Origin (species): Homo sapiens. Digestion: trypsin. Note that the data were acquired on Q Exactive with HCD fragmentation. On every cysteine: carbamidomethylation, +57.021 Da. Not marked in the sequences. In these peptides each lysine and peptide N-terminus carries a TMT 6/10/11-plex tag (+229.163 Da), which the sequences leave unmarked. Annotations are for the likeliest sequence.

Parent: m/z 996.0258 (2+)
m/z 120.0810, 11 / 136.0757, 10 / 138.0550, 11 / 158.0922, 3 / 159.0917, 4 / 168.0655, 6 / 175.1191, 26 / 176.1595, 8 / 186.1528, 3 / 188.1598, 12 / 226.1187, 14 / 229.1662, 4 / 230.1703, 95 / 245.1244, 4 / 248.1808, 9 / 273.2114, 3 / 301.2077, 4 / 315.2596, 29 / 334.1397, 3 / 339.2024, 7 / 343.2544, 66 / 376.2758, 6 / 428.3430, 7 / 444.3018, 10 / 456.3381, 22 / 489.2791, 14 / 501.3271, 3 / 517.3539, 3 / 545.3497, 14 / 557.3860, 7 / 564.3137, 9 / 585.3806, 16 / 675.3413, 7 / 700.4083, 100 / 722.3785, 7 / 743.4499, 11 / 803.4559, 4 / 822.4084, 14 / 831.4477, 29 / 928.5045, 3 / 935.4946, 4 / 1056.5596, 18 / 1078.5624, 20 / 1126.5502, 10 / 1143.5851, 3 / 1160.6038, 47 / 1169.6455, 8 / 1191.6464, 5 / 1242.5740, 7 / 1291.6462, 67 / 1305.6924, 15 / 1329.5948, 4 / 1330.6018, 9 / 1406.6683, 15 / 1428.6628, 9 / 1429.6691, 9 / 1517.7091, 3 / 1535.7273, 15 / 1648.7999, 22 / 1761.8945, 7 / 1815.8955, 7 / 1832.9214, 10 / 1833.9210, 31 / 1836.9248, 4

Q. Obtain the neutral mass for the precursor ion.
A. 1990.037 Da = 2 × (m/z − 1.00728).

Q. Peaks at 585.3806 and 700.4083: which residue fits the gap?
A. Here the gap is 115.0277, a match for aspartate (D) with its residue mass of 115.0269.

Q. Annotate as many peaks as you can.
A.
* 175.1191 = y1
* 489.2791 = y4
* 675.3413 = y6
* 822.4084 = y7
* 935.4946 = y8
* 1160.6038 = y10
* 1291.6462 = y11
* 1406.6683 = y12
* 1535.7273 = y13
* 1648.7999 = y14
* 343.2544 = b1
* 456.3381 = b2
* 585.3806 = b3
* 700.4083 = b4
* 831.4477 = b5
* 928.5045 = b6
* 1056.5596 = b7
* 1169.6455 = b8
* 158.0922 = y1-NH3
* 245.1244 = y2-NH3
* 1143.5851 = y10-NH3
* 1517.7091 = y13-H2O
* 315.2596 = a1
* 428.3430 = a2
* 557.3860 = a3
* 803.4559 = a5
* 226.1187 = int(PQ)
* 334.1397 = int(FGE)
* 339.2024 = int(PQI)
* 120.0810 = imm(F)
* 230.1703 = tag ion

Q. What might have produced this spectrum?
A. LLEDMPQIFGEQVSR (confidence 99%)

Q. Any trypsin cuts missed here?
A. No site was missed.

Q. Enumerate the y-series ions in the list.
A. y1, y4, y6, y7, y8, y10, y11, y12, y13 and y14.